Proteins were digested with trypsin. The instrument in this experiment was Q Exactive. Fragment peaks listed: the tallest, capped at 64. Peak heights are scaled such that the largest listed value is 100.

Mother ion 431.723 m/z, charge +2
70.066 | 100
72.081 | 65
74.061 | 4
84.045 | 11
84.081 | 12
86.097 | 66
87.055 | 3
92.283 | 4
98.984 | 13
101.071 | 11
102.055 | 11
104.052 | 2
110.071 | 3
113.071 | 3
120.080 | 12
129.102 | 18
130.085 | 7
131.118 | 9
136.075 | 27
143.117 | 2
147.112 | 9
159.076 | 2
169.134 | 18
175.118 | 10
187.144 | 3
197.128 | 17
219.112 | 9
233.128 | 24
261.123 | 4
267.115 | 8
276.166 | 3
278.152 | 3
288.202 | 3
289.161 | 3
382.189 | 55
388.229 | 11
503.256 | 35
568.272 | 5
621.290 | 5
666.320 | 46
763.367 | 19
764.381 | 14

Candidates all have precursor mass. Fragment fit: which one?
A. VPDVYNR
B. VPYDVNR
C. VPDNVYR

B, that is, VPYDVNR. Looking at matched b and y ions, we get 6 for A, 8 for B and 5 for C.

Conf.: 99%
Annotated peaks:
* 70.066 = immonium P
* 72.081 = immonium V
* 382.189 = y6(2+)
* 666.320 = y5
* 503.256 = y4
* 136.075 = immonium Y
* 233.128 = int PY-CO
* 763.367 = y6
* 169.134 = a2
* 197.128 = b2
* 388.229 = y3
* 175.118 = y1
* 261.123 = int PY
* 289.161 = y2
* 87.055 = immonium N